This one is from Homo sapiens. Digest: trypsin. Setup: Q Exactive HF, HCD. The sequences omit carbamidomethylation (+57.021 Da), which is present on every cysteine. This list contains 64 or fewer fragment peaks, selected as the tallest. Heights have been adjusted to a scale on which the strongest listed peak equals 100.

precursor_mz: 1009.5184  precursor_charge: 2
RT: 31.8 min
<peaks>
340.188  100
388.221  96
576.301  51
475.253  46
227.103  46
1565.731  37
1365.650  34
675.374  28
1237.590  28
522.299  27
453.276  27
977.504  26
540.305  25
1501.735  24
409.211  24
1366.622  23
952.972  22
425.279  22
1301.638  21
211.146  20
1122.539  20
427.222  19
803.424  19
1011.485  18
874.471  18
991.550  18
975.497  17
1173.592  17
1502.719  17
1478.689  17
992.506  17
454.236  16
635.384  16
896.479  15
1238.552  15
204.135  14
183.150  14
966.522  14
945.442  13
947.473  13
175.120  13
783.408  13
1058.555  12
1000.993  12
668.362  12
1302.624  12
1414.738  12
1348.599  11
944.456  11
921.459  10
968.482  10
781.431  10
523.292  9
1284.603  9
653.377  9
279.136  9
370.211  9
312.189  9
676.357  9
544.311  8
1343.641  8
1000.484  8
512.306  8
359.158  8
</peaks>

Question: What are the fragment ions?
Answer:
b_3	340.188
y_4	388.221
y_6	576.301
y_5	475.253
internal-PE	227.103
y_15	1565.731
y_13	1365.650
y_7	675.374
y_12	1237.590
b_5-18	522.299
b_4	453.276
b_5	540.305
y_18^2	952.972
a_4	425.279
y_13-64	1301.638
b_2	211.146
y_11	1122.539
internal-PEIS	427.222
y_8	803.424
y_9	874.471
y_10	975.497
y_14	1478.689
b_6-18	635.384
b_8	896.479
y_2	204.135
a_2	183.150
y_11-64	1058.555
parent-17^2	1000.993
internal-PEISIQ	668.362
y_13-17	1348.599
y_18-17^2	944.456
b_7	781.431
b_6	653.377
y_4-18	370.211
a_3	312.189
b_12	1343.641

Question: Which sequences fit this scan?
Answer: IPEISIQDM[+15.9949]TAQVTSPSGK
Confidence: high, 99%
Also possible: none close

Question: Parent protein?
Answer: Filamin-A (FLNA, P21333), residues 2166 to 2184.

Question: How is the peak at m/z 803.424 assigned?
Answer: m/z 803.424 corresponds to y_8, i.e. the last 8 residues (QVTSPSGK), charge 1+.